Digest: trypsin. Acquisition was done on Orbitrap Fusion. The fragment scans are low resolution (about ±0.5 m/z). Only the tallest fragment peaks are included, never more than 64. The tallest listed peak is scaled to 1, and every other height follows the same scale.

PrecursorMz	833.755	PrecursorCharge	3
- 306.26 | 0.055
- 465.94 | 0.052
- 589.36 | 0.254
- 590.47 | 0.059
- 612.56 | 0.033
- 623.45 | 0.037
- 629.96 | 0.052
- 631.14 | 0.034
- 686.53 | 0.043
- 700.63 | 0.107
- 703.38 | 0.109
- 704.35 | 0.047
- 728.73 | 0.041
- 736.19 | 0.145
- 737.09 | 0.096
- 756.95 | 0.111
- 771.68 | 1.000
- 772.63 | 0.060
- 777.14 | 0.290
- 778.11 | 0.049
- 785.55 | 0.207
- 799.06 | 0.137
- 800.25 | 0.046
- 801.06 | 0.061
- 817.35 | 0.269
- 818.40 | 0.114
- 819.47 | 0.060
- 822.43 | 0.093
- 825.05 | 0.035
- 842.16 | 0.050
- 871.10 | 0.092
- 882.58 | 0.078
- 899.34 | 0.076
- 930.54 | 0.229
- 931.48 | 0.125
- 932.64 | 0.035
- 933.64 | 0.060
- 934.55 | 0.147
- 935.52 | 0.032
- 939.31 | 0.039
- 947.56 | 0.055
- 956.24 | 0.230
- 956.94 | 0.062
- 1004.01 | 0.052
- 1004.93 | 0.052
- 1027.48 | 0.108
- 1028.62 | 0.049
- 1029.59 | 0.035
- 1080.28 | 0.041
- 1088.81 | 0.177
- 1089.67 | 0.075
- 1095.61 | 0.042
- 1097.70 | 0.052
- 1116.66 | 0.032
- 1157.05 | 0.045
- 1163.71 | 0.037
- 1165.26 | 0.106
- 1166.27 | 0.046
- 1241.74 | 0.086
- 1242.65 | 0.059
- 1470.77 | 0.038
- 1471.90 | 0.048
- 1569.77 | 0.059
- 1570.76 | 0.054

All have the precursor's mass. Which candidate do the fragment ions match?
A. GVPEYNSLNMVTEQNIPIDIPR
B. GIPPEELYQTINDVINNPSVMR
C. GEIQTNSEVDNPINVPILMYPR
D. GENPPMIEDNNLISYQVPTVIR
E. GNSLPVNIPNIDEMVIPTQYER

GIPPEELYQTINDVINNPSVMR (B). Per candidate, the matched b and y ions number 0 for A, 22 for B, 2 for C, 2 for D and 0 for E.

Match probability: 99%
What each peak is: y2 = 306.26, y8++ = 465.94, y5 = 589.36, y5 isotope = 590.47, b6 = 623.45, y11++ = 629.96, y12++ = 686.53, y6 = 703.38, y6 isotope = 704.35, b13++ or b7 = 736.19, b14++ = 785.55, y14++ = 801.06, y7 = 817.35, y7 isotope = 818.40, b15++ = 842.16, y15++ = 882.58, y8 = 930.54, y8 isotope = 931.48, y16++ = 939.31, b17++ = 956.24, b9 = 1027.48, b9 isotope = 1028.62, b20-H2O++ = 1088.81, b20++ = 1097.70, y19++ = 1116.66, y20++ = 1165.26, b11 = 1241.74, b11 isotope = 1242.65, b13 = 1470.77, b14 = 1569.77, b14 isotope = 1570.76